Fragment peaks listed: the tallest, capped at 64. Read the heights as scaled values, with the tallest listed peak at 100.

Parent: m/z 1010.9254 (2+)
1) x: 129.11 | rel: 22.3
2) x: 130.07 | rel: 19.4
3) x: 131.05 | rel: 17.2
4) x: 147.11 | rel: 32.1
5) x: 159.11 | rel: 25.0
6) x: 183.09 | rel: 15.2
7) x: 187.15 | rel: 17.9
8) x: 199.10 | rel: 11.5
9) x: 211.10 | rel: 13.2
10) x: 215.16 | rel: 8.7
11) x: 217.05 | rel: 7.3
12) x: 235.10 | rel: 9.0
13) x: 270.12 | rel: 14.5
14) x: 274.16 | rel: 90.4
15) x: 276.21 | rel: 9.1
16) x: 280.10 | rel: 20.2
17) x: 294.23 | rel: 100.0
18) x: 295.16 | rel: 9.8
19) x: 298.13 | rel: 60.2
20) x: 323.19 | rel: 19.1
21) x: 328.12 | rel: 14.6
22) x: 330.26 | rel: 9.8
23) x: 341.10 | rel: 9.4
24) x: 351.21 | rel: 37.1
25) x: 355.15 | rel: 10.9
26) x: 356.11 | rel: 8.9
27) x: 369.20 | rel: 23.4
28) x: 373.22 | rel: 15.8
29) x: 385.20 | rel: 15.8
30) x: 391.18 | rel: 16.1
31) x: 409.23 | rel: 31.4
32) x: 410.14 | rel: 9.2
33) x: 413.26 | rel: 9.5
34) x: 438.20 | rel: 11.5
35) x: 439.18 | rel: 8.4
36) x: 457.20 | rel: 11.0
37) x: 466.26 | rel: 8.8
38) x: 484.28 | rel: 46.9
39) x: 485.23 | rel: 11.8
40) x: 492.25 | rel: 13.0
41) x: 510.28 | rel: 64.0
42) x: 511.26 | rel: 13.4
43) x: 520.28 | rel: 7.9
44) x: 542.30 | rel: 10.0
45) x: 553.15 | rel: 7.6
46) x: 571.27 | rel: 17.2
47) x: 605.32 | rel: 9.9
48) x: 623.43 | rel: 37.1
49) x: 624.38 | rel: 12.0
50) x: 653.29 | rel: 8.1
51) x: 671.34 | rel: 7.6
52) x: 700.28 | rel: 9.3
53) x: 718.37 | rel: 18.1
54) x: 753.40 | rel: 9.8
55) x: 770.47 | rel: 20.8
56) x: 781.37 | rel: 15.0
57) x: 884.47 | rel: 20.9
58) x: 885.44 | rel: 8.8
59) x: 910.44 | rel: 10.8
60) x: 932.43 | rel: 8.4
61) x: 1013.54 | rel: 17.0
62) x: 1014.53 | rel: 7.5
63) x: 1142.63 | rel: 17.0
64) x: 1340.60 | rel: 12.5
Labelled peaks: 147.11 y1 +K | 294.23 y2 +F | 409.23 y3 +D | 510.28 y4 +T | 623.43 y5 +L | 770.47 y6 +F | 884.47 y7 +N | 1013.54 y8 +E | 1142.63 y9 +E | 211.10 b2 +[Dehydrated]-EV | 298.13 b3 +S | 369.20 b4 +A | 484.28 b5 +D | 129.11 y1-H2O | 276.21 y2-H2O | 391.18 y3-H2O | 492.25 y4-H2O | 605.32 y5-H2O | 753.40 y6-NH3 | 1340.60 y11-H3PO4 | 280.10 b3-H2O | 351.21 b4-H2O | 466.26 b5-H2O | 781.37 b8-H3PO4 | 910.44 b9-H3PO4 | 520.28 b10-H3PO4^2 | 183.09 a2 | 270.12 a3 | 410.14 y3+i | 485.23 b5+i | 511.26 y4+i | 624.38 y5+i | 885.44 y7+i | 1014.53 y8+i
Potential peptides: {"[Dehydrated]-EVSADVS[Phospho]EEENFLTDFK": "99%"}
PTMs: dehydration on the N-terminus and phosphorylation on S7 | Precursor mass error: +0.6 ppm | From protein: Receptor-type tyrosine-protein phosphatase zeta (Ptprz1, B9EKR1) | Position in protein: 570-586 | Taxon: Mus musculus | Measured neutral mass: 2019.836 Da

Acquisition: Sample source (organism): Mus musculus. Instrument: Orbitrap Fusion Lumos. MS2 resolution: low (0.5 m/z tolerance).